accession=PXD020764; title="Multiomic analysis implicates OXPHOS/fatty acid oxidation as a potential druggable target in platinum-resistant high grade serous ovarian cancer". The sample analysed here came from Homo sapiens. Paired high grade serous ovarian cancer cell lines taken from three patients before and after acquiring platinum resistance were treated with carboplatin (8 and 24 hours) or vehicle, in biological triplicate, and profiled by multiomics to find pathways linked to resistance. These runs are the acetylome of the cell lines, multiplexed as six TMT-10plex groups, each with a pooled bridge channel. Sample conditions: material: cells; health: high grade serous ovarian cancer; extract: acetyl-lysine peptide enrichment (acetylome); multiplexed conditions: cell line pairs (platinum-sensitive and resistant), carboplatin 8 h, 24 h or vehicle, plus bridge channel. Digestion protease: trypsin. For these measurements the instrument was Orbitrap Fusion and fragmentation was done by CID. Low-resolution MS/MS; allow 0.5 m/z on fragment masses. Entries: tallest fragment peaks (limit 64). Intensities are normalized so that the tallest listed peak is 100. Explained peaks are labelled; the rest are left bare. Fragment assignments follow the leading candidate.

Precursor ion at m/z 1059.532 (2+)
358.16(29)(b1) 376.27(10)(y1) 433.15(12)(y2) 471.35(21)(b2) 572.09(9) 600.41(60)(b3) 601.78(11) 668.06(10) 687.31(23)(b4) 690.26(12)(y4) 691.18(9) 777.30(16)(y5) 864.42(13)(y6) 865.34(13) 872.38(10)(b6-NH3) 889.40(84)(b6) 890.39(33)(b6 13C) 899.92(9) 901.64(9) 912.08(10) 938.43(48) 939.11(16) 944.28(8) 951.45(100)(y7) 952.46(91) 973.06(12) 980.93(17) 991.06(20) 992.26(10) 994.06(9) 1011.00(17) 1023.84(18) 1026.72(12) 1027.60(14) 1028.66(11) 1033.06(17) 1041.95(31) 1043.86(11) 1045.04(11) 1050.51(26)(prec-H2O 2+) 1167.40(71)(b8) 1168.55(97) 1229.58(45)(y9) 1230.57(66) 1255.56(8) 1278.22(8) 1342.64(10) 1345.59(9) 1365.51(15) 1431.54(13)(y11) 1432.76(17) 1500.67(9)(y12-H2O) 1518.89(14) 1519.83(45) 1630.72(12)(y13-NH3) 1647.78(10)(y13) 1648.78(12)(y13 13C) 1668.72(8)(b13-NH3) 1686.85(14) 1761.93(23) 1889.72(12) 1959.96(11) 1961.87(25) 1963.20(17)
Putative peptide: [TMT6plex]-QIESSDYDSSSSK[Acetyl]GK[TMT6plex] (very high, 99%)
Molecular formula: C83[13C]8H146N20[15N]2O35 | Monoisotopic mass: 2117.0530 Da | Explained intensity: 43% | Backbone bonds with an ion: 11 of 14 | Source protein: Inhibitor of growth protein 4 (ING4, Q9UNL4) | Residues: 115-129 | Measured neutral mass: 2117.049 Da